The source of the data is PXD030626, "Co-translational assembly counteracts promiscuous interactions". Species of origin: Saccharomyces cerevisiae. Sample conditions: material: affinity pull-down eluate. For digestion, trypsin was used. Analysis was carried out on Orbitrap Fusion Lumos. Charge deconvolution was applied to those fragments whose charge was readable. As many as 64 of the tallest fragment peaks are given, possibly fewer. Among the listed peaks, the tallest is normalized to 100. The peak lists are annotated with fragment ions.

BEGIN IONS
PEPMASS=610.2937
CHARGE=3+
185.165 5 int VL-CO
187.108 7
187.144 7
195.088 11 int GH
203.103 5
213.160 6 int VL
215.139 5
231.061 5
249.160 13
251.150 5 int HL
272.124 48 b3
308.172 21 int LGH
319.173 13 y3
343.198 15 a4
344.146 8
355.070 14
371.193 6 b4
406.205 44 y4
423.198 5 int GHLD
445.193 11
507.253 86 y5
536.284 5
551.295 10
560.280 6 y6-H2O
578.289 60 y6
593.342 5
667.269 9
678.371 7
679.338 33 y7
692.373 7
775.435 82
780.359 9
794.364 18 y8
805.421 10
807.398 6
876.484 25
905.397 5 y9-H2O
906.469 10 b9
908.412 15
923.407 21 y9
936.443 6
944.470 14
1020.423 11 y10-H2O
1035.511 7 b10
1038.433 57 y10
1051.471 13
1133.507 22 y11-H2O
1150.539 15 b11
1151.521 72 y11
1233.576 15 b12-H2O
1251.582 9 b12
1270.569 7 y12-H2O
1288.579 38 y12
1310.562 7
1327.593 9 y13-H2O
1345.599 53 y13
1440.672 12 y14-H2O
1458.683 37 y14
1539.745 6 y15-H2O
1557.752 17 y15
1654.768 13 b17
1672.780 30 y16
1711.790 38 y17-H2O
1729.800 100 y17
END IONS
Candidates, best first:
  VGDVLGHLDEDTATSSGR (confidence 0.99)
Bond coverage: 16 of 17; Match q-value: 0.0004; Protein: E3 ubiquitin-protein ligase RSP5 (RSP5, P39940); Protein's organism: Saccharomyces cerevisiae